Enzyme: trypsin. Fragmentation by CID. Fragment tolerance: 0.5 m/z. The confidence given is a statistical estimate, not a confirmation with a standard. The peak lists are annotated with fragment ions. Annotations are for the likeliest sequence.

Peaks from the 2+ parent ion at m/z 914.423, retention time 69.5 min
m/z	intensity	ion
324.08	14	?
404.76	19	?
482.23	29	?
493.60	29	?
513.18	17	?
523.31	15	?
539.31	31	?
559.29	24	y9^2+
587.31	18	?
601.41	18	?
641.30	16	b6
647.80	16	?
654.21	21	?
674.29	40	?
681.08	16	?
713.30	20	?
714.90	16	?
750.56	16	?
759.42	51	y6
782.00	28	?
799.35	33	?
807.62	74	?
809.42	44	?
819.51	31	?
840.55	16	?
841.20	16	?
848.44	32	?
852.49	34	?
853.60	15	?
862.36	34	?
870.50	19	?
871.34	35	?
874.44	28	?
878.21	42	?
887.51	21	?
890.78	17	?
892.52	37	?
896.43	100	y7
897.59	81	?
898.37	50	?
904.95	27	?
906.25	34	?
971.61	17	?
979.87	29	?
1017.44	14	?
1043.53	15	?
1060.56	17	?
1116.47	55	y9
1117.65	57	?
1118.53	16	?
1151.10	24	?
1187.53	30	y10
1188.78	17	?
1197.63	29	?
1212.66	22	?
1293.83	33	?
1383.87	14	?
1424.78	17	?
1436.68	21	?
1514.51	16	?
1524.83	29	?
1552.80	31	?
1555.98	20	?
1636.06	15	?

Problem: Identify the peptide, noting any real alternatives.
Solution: [-17.0265]-QAEAEEAGYHQLLEEK
Posterior probability: 99%
Next best: none